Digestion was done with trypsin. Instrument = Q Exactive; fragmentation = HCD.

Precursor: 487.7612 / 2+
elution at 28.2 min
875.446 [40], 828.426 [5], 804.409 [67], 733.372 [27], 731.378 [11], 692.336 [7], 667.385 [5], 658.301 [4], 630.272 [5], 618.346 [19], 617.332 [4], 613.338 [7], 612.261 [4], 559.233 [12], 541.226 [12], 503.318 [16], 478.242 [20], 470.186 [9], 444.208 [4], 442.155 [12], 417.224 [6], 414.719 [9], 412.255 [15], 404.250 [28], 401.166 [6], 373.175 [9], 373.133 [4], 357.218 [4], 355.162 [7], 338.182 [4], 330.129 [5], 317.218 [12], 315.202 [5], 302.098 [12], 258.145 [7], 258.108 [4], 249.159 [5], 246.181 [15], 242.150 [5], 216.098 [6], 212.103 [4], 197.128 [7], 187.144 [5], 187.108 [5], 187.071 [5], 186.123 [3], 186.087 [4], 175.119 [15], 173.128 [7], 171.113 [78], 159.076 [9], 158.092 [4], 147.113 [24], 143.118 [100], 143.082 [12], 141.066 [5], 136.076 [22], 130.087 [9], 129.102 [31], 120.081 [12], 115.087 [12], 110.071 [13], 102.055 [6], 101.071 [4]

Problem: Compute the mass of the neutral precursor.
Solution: 973.508 Da, which is the difference m/z − 1.00728 multiplied by 2.

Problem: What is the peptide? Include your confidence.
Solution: VAADDVSAVK (prob. 0.99)

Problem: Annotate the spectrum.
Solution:
ion	m/z
y1	147.113
y2	246.181
y3	317.218
y4	404.250
y5	503.318
y6	618.346
y7	733.372
y8	804.409
y9	875.446
b2	171.113
b3	242.150
b7	658.301
y1-18	129.102
y1-17	130.087
a2	143.118
int AA-28	115.087
int SA-18	141.066
int AA	143.082
int SA	159.076
int AD	187.071
int VS	187.108
int AAD	258.108
int VSA	258.145
int ADD	302.098
int DDV	330.129
int AADD	373.133
int ADDV	401.166

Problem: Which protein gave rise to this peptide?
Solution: Bacchus (Bacc, Q9VQF7), residues 18 to 27.

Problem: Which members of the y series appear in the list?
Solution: y1, y2, y3, y4, y5, y6, y7, y8 and y9.